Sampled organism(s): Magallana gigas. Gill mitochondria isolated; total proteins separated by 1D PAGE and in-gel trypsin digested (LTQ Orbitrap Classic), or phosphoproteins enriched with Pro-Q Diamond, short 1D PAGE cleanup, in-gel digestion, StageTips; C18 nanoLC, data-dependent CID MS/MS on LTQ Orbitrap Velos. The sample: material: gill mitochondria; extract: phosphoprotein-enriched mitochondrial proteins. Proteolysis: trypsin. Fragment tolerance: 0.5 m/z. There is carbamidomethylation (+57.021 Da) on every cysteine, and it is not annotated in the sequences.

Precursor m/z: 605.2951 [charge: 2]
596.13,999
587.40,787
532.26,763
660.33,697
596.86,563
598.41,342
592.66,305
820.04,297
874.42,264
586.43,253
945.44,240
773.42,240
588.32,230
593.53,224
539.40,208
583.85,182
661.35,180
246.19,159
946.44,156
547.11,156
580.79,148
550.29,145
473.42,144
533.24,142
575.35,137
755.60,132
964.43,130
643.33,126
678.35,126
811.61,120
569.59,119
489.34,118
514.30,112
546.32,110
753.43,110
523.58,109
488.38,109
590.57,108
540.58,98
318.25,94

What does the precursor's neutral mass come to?
Result 1208.576 Da; calc: (m/z − 1.00728) × 2.

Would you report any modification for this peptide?
The answer is no.

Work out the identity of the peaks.
p-18(2+) = 596.13; y5 = 532.26; y6 = 660.33; y8 = 874.42; y9 = 945.44; y7 = 773.42; y2 = 246.19; b5 = 550.29; y9(2+) = 473.42; y5 iso1 = 533.24; b9 = 964.43; y6-17 = 643.33; b6 = 678.35; y5-18 = 514.30; b3-18 = 318.25

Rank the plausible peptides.
1) YTATLQGNDAR, 99%

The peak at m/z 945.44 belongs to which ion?
For m/z 945.44, the assignment is y9: the last 9 residues (ATLQGNDAR), charge 1+.